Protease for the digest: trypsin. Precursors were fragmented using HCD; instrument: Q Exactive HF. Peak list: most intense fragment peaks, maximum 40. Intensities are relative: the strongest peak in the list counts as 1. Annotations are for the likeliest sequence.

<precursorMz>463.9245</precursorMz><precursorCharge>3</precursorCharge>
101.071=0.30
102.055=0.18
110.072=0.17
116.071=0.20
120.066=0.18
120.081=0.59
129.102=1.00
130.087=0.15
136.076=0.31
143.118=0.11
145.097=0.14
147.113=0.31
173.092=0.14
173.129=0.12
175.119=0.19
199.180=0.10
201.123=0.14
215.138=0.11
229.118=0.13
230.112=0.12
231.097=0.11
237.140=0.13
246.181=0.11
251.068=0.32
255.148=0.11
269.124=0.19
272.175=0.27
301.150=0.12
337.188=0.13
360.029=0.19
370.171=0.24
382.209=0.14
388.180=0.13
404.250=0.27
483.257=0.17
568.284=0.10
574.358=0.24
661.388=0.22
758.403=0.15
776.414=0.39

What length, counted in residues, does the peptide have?
Peptide length = 14 residues.

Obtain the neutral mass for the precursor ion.
The expression (m/z − 1.00728) × 3 evaluates to 1388.752 Da.

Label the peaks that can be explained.
y1 +K = 147.113, y2 +V = 246.181, y4 +SA = 404.250, y6 +GL = 574.358, y7 +S = 661.388, y8 +D = 776.414, b2 +TA = 173.092, b3 +Q = 301.150, b4 +S = 388.180, y1-H2O = 129.102, y1-NH3 = 130.087, y8-H2O = 758.403, b4-H2O = 370.171, b5-H2O = 483.257, a2 = 145.097, imm. Q = 101.071

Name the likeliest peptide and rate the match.
TAQSIIDSGLSAVK
Reliability: high, 99%